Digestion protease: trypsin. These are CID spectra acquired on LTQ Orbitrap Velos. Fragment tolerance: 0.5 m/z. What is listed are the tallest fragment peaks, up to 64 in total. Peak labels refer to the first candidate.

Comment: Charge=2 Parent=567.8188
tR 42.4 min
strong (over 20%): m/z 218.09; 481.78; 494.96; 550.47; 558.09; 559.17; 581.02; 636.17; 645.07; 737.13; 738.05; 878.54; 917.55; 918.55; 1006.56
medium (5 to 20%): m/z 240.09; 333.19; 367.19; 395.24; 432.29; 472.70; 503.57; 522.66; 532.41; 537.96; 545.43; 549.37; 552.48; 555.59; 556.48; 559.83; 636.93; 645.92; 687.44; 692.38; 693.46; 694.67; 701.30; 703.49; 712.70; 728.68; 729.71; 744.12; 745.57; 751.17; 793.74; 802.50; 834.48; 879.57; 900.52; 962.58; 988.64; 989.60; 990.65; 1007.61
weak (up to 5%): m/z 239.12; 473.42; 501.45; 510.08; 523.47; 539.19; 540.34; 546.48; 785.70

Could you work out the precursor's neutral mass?
It comes to 1133.623 Da, via (m/z − 1.00728) × 2.

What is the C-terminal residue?
The residue is lysine (K).

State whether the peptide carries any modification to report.
No, there is none to report.

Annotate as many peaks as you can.
- y2 +AK, 218.09
- y3 +D, 333.19
- y4 +V, 432.29
- y5 +L, 545.43
- y6 +F, 692.38
- y7 +W, 878.54
- y8 +Q, 1006.56
- b5, 703.49
- b6 +V, 802.50
- b7 +D, 917.55
- b8 +A, 988.64
- y8-NH3, 989.60
- b2-H2O, 239.12
- b2-NH3, 240.09
- b7-NH3, 900.52
- b8^2 or y8-H2O^2, 494.96
- parent-H2O^2, 559.17
- y5+i, 546.48
- y6+i, 693.46
- y7+i, 879.57
- b7+i, 918.55
- y8-NH3+i, 990.65
- y8+i, 1007.61

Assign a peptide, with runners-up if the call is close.
KQWFLVDAK - 0.99

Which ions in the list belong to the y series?
y2, y3, y4, y5, y6, y7 and y8.